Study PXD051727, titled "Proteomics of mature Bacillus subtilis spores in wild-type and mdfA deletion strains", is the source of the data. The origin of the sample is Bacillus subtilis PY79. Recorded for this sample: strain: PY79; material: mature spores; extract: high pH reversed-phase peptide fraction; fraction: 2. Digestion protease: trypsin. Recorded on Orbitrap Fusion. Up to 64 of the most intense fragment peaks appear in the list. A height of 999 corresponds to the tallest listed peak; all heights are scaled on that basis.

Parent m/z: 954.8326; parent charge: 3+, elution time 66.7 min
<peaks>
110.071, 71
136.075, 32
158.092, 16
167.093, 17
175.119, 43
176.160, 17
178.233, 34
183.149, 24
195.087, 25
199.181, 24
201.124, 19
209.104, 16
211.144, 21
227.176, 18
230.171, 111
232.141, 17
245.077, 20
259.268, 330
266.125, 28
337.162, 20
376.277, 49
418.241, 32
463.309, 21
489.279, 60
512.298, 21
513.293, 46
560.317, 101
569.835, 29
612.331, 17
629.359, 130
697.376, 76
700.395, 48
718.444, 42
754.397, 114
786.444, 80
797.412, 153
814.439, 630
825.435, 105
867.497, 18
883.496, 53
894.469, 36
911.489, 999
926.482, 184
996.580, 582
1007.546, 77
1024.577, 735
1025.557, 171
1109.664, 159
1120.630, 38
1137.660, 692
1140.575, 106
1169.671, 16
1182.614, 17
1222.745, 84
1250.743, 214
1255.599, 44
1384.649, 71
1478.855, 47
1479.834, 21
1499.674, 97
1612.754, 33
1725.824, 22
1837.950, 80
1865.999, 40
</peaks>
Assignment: [TMT6plex]-ARGDANPILLIDEDDVTAGHAASVGR (confidence 0.99)
Modifications: a TMT 6/10/11-plex tag on the N-terminus | Chemical formula: C118[13C]4H201N36[15N]O42 | Monoisotopic mass: 2861.4834 Da | Error: -2.6 ppm | Bonds covered: 21 of 25 | Protein: Iron-sulfur cluster assembly protein SufD (sufD, O32165) | Observed mass: 2861.476 Da | Stretches of unproven order: A1-D4, S23-V24
Peak assignments:
<peaks>
110.071, 71 [imm. H]
136.075, 32 [none]
158.092, 16 [y1-NH3]
167.093, 17 [int. GH-CO]
175.119, 43 [y1]
176.160, 17 [none]
178.233, 34 [none]
183.149, 24 [int. PI-CO]
195.087, 25 [int. GH]
199.181, 24 [int. IL-CO]
201.124, 19 [int. VT]
209.104, 16 [int. HA]
211.144, 21 [int. PI]
227.176, 18 [int. IL]
230.171, 111 [whole tag]
232.141, 17 [y2]
245.077, 20 [int. DE]
259.268, 330 [none]
266.125, 28 [int. AGH]
337.162, 20 [int. AGHA]
376.277, 49 [none]
418.241, 32 [y4]
463.309, 21 [none]
489.279, 60 [y5]
512.298, 21 [none]
513.293, 46 [none]
560.317, 101 [y6]
569.835, 29 [none]
612.331, 17 [b4-NH3]
629.359, 130 [b4]
697.376, 76 [y7]
700.395, 48 [b5]
718.444, 42 [none]
754.397, 114 [y8]
786.444, 80 [a6]
797.412, 153 [b6-NH3]
814.439, 630 [b6]
825.435, 105 [y9]
867.497, 18 [none]
883.496, 53 [a7]
894.469, 36 [b7-NH3]
911.489, 999 [b7]
926.482, 184 [y10]
996.580, 582 [a8]
1007.546, 77 [b8-NH3]
1024.577, 735 [b8]
1025.557, 171 [y11]
1109.664, 159 [a9]
1120.630, 38 [b9-NH3]
1137.660, 692 [b9]
1140.575, 106 [y12]
1169.671, 16 [none]
1182.614, 17 [none]
1222.745, 84 [a10]
1250.743, 214 [b10]
1255.599, 44 [y13]
1384.649, 71 [y14]
1478.855, 47 [b12]
1479.834, 21 [none]
1499.674, 97 [y15]
1612.754, 33 [y16]
1725.824, 22 [none]
1837.950, 80 [b15]
1865.999, 40 [none]
</peaks>